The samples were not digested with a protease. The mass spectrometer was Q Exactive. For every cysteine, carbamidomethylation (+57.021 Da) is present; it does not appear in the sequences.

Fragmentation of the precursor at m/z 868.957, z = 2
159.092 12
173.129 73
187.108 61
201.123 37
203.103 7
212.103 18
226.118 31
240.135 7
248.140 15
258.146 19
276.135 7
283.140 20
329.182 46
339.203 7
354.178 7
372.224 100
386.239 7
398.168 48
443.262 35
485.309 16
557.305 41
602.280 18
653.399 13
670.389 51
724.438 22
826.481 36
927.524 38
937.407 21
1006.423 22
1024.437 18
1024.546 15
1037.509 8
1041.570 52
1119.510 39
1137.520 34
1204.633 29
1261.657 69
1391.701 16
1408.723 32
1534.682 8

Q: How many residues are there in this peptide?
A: Length: 16 residues.

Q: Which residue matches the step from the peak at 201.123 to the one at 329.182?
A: The distance between the peaks is 128.059, which fits the residue mass of glutamine (Q), 128.059.

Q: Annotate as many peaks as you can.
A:
372.224	y3
443.262	y4
557.305	y5
670.389	y6
826.481	y8
927.524	y9
1041.570	y10
1204.633	y11
1261.657	y12
1408.723	y13
201.123	b2
329.182	b3
258.146	y2-NH3
1024.546	y10-NH3
1391.701	y13-NH3
173.129	a2
226.118	int. PQ
248.140	int. QF-CO
276.135	int. QF
283.140	int. NAP

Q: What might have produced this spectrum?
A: SLQFGYNTGVINAPQK [confident]

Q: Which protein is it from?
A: Solute carrier family 2, facilitated glucose transporter member 1 (Slc2a1, P17809, Mus musculus), residues 23 to 38.

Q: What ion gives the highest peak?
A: The ion y3 accounts for m/z 372.224: the last 3 residues (PQK), charge 1+.